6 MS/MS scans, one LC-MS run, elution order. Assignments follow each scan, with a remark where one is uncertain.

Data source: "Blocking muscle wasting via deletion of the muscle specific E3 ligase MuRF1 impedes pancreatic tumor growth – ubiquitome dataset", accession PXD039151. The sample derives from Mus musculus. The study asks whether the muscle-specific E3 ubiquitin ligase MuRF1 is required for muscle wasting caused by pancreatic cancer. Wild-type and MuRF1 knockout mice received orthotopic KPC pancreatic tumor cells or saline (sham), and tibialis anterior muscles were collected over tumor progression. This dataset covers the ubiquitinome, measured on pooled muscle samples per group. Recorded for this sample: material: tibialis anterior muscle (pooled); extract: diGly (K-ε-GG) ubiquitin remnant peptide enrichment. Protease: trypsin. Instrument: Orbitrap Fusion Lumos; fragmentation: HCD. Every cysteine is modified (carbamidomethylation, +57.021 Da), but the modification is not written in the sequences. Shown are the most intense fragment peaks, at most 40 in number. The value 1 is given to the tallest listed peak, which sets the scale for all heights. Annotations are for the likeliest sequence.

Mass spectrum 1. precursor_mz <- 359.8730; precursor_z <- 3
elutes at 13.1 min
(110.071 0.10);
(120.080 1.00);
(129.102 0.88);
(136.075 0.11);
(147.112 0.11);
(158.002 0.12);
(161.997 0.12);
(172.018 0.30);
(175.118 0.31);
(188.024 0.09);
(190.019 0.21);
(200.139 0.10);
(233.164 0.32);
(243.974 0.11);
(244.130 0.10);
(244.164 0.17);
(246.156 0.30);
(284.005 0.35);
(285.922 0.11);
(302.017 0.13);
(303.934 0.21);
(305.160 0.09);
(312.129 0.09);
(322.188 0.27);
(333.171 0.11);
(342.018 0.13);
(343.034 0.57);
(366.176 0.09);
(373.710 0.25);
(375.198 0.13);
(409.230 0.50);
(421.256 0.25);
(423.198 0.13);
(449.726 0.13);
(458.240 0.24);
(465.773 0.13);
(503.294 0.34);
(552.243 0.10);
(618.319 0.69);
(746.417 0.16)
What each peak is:
* 120.080 = Imm-F
* 618.319 = y5
* 409.230 = y7++
* 503.294 = y4
* 233.164 = a2
* 175.118 = y1
* 246.156 = y2
* 373.710 = y6++
* 746.417 = y6
* 375.198 = y3
* 465.773 = y8++
* 200.139 = int. AK
* 244.130 = int. KD
Putative IDs:
#1 FIAKDKEAR | 99%
Modified residues: none | Molecular formula: C48H80N14O14 | Matched intensity: 45%

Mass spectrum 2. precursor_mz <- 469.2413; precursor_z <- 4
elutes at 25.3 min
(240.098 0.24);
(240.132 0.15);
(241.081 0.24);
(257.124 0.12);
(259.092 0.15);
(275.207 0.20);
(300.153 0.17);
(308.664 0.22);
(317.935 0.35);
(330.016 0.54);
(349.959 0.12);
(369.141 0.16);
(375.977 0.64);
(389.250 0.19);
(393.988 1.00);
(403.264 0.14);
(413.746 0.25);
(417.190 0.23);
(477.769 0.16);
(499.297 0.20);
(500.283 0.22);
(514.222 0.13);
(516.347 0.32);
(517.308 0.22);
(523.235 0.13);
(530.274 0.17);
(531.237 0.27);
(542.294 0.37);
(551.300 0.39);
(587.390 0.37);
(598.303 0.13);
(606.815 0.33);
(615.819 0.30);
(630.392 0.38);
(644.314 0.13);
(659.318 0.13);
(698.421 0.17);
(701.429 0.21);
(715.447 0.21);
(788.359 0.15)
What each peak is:
* 630.392 = y4
* 417.190 = b3
* 517.308 = y3
* 500.283 = y3-NH3
* 701.429 = y5
* 499.297 = y3-H2O
* 389.250 = y2
* 530.274 = b4
* 788.359 = b6
* 659.318 = b5
* 523.235 = b8++
* 257.124 = b4-NH3++
Putative IDs:
#1 CKQLEEEQQALQK[GG]K | 90%
#2 CK[GG]QLEEEQQALQKK | 5%
Modified residues: a diglycine remnant of ubiquitin on K13 | Molecular formula: C77H132N24O28S | Matched intensity: 23%

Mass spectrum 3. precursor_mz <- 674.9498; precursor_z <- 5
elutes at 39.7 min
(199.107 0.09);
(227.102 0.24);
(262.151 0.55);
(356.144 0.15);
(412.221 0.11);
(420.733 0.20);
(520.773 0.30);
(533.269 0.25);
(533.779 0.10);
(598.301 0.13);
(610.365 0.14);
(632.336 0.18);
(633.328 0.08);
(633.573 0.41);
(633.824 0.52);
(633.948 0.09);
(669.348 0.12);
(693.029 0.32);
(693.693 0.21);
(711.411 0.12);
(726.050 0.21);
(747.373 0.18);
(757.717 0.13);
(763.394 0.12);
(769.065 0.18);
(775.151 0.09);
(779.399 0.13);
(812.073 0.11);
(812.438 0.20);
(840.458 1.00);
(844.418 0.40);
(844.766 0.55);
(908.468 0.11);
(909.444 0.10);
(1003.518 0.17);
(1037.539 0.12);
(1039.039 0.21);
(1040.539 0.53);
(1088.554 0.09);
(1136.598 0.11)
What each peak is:
* 840.458 = b7
* 262.151 = y2
* 1040.539 = y10
* 693.029 = y18+++
* 520.773 = y10++
* 533.269 = y5
* 227.102 = int. PE
* 726.050 = y19+++
* 1039.039 = y18++
* 420.733 = b7++
* 769.065 = y20+++
* 747.373 = y7
* 632.336 = y6
* 1003.518 = y17++
* 356.144 = int. EPE
* 610.365 = b5
* 598.301 = b10++
* 711.411 = b6
* 669.348 = y17+++
* 812.073 = y21+++
* 412.221 = b7-NH3++
* 533.779 = b9++
* 199.107 = int. PE-CO
Putative IDs:
#1 KRPEVTEPEEVASEEK[GG]LHKPPVDVGVDSR | 55%
#2 KRPEVTEPEEVASEEKLHK[GG]PPVDVGVDSR | 35%

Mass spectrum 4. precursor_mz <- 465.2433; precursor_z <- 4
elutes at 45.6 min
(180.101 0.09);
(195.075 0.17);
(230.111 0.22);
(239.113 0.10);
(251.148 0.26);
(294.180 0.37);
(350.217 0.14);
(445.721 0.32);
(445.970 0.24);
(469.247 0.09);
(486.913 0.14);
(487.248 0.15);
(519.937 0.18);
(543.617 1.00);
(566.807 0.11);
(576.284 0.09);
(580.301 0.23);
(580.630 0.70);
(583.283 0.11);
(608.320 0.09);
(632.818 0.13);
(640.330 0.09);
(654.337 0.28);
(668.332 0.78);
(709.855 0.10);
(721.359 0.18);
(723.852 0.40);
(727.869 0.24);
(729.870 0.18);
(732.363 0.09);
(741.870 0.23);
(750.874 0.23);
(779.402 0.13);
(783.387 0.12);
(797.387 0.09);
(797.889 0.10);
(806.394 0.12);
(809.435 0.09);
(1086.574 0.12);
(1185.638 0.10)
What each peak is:
* 543.617 = y13+++
* 294.180 = y2
* 230.111 = b2
* 729.870 = y11++
* 519.937 = y12+++
* 721.359 = y11-NH3++
* 487.248 = y11+++ iso1
* 486.913 = y11+++
* 779.402 = y12++
* 709.855 = b12-NH3++
* 809.435 = y6
Putative IDs:
#1 TQAVCRGYLMRVEFK | 90%
Modified residues: only the fixed ones | Molecular formula: C81H132N24O22S2 | Matched intensity: 32%

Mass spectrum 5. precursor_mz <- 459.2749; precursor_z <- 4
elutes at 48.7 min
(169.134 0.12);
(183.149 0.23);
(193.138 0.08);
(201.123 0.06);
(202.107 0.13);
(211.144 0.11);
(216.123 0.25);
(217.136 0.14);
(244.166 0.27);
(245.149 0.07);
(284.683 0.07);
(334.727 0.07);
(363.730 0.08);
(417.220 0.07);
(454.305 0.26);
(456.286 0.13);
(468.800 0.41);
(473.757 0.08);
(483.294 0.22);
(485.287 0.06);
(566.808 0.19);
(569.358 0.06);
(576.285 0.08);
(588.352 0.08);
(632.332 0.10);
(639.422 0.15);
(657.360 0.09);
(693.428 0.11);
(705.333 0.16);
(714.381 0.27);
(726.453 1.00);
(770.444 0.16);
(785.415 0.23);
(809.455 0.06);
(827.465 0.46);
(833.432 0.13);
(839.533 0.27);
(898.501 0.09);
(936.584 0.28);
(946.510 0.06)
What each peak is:
* 726.453 = y7
* 468.800 = y9++
* 936.584 = y9
* 244.166 = y2
* 839.533 = y8
* 454.305 = y4
* 183.149 = int. IP-CO
* 785.415 = b8
* 483.294 = int. PISGK
* 639.422 = y6
* 456.286 = int. LKVD
* 211.144 = int. IP
* 898.501 = b9
* 363.730 = y7++
* 588.352 = y17+++
* 201.123 = int. IS
Putative IDs:
#1 AGSNLKVDIPISGKPLPK | 90%
Modified residues: none | Molecular formula: C83H144N22O24 | Matched intensity: 55%

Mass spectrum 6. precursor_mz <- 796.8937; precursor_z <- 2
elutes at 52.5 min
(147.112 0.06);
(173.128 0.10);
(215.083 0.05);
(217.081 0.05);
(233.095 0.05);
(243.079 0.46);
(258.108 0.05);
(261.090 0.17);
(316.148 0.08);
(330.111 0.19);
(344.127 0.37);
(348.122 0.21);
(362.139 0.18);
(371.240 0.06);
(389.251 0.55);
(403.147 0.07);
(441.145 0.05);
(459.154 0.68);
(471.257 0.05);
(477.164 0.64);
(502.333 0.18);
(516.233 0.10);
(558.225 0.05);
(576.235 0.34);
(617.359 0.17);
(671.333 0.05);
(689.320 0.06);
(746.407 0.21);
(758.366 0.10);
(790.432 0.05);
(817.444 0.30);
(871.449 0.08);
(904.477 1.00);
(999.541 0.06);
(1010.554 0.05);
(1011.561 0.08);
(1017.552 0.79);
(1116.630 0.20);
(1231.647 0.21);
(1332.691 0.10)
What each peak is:
* 904.477 = y7
* 1017.552 = y8
* 459.154 = b4-H2O
* 477.164 = b4
* 389.251 = y2
* 243.079 = b2-H2O
* 344.127 = b3-H2O
* 576.235 = b5
* 817.444 = y6
* 348.122 = int. MTD
* 746.407 = y5
* 1231.647 = y10
* 1116.630 = y9
* 330.111 = int. MTD-H2O
* 362.139 = b3
* 502.333 = y3
* 617.359 = y4
* 261.090 = b2
* 1332.691 = y11
* 316.148 = int. TDV
* 403.147 = int. SAED
* 689.320 = b6
* 371.240 = y2-H2O
* 999.541 = y8-H2O
* 147.112 = y1
* 558.225 = b5-H2O
* 233.095 = a2
* 471.257 = int. DIK[GG]
* 217.081 = int. TD
Putative IDs:
#1 [Acetyl]-SMTDVLSAEDIK[GG]K | 98%
Modified residues: acetylation on the N-terminus and a diglycine remnant of ubiquitin on K12 | Molecular formula: C66H113N17O26S | Matched intensity: 91%